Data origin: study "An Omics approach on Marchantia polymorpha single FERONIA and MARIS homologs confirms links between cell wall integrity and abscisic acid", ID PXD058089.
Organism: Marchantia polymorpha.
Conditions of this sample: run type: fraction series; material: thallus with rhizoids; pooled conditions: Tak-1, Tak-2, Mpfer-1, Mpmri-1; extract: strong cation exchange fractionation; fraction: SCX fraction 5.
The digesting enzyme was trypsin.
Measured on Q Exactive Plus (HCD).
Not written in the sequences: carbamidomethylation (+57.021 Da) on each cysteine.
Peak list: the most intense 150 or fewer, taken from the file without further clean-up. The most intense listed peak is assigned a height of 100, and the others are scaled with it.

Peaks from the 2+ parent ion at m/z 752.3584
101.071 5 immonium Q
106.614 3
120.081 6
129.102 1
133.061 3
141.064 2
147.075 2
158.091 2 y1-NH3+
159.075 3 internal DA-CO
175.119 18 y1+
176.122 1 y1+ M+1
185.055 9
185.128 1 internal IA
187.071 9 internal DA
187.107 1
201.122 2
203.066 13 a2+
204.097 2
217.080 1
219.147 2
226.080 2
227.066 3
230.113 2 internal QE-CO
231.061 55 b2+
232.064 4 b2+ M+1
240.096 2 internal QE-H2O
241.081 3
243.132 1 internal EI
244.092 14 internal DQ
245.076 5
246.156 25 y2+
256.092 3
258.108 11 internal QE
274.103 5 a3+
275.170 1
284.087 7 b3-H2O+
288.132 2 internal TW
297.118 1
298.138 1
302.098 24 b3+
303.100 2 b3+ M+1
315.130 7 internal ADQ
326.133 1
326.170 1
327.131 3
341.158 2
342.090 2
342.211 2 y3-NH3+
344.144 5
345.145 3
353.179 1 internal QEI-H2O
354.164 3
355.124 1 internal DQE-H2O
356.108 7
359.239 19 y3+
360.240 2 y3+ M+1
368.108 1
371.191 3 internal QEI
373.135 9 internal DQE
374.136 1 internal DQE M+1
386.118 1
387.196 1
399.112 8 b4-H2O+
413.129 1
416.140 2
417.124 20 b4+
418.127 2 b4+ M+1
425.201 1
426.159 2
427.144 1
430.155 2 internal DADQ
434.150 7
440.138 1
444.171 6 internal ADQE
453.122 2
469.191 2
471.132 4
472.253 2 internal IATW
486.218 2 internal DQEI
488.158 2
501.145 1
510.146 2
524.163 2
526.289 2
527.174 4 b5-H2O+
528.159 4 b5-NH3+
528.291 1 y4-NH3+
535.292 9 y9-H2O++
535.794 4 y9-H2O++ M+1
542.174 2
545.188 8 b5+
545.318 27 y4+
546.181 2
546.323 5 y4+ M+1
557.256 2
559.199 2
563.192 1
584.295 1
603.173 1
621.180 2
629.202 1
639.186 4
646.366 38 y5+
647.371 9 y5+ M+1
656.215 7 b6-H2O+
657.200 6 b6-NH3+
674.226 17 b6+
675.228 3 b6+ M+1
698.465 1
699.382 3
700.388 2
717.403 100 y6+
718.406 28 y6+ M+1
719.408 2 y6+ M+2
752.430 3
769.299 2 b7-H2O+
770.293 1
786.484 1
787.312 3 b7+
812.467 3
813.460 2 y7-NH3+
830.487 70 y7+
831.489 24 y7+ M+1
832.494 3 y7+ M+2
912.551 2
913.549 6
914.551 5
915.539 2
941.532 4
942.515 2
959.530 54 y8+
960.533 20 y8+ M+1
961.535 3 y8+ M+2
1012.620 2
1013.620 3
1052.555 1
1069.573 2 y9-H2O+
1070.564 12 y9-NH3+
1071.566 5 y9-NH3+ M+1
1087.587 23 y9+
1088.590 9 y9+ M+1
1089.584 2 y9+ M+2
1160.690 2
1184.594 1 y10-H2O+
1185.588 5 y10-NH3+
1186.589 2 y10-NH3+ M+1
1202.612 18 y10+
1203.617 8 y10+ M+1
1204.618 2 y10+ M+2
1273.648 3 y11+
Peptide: DDADQEIATWIAR, very strong
Formula: C64H98N18O24
Intensity explained: 82%
Protein match: Mannosylglycerate hydrolase MGH1-like glycoside hydrolase domain-containing protein (AXG93_203s1060, A0A176VKA5)